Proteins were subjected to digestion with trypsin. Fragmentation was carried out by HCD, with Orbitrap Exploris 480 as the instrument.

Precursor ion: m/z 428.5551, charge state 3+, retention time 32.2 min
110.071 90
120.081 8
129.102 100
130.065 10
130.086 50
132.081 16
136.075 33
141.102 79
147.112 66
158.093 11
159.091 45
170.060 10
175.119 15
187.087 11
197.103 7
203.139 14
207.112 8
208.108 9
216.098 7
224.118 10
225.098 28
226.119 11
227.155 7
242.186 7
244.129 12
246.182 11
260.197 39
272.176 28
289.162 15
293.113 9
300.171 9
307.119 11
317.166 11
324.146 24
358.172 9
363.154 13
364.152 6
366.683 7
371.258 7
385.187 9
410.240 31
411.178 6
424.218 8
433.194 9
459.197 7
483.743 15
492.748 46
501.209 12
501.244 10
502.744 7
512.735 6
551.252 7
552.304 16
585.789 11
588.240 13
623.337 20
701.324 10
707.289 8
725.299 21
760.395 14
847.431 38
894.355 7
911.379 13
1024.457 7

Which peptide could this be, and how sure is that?
LWHSHAYEIK, probability 0.99

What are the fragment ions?
y1 at 147.11; y2 at 260.20; y4 at 552.30; y5 at 623.34; y6 at 760.40; y7 at 847.43; y7^2 at 424.22; y8^2 at 492.75; y9^2 at 585.79; b2 at 300.17; b6^2 at 366.68; b8 at 1024.46; b8^2 at 512.74; y1-18 at 129.10; y1-17 at 130.09; y2-18 at 242.19; y8-18^2 at 483.74; a2 at 272.18; int(HS-28) at 197.10; int(HS) at 225.10; int(YE) at 293.11; int(WH) at 324.15; int(AYE) at 364.15; int(WHS) at 411.18; int(HSHA) at 433.19; int(SHAY) at 459.20; int(HAYE) at 501.21; imm(H) at 110.07; imm(Y) at 136.08; imm(W) at 159.09

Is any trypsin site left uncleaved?
It has none.

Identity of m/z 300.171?
That's b2 at m/z 300.171, in other words the first 2 residues (LW), charge 1+.

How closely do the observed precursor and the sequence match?
Calc. m/z 428.5559, error -1.9 ppm.